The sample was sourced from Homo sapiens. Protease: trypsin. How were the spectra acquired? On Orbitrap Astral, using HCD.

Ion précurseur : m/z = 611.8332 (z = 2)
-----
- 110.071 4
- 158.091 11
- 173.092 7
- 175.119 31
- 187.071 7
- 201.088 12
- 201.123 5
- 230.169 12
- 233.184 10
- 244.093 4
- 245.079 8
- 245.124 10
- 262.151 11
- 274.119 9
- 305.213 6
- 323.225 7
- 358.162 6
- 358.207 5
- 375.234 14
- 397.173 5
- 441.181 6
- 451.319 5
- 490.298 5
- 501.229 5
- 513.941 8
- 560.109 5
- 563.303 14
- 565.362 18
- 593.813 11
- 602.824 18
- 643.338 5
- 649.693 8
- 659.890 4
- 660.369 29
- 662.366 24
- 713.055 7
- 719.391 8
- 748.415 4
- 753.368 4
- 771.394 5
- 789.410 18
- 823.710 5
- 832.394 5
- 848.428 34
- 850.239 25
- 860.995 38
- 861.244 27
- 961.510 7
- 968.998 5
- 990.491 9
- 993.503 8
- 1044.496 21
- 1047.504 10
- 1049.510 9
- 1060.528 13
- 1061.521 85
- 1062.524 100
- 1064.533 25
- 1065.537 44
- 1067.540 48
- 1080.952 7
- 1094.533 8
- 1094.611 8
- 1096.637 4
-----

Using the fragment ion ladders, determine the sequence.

With m/z 611.8332 and charge 2+, the precursor has a neutral mass of 1221.652 Da.

We read the y series from the C-terminus, starting from water plus a proton (19.018):
y1 175.119: +156.101 = R
y2 262.151: +87.032 = S
y3 375.234: +113.083 = L/I
y? 660.369: +285.135 = a gap that fits E + R, or V + W (order open)
y? 789.410: +129.041 = E
From the final y ion to the full peptide (MH+): 433.25 = E with the terminal +304.21

b series (read from the N-terminus; start 1.007, a proton):
b2 563.303: +562.296 = maybe E + E, after taking off the terminal +304.21
b3 662.366: +99.063 = V
b4 719.391: +57.025 = G
b5 848.428: +129.037 = E
b6 961.510: +113.082 = L/I
How far from the last b ion to MH+ minus water? 243.14 = a gap that fits R + S (order open)

The spectrum matches (tmtpro)-EEVGELSR, whose calculated mass is 1221.653 Da. The steps do not tell L from I, so the letters chosen there are not shown by the ladders.

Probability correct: 99%
Assignments:
848.428,b5
175.119,y1
660.369,y6
662.366,b3
602.824,p-H2O^2+
789.410,y7
375.234,y3
563.303,b2
158.091,y1-NH3
262.151,y2
245.124,y2-NH3
719.391,b4
961.510,b6
305.213,whole tag
771.394,y7-H2O
643.338,y6-NH3
358.207,y3-NH3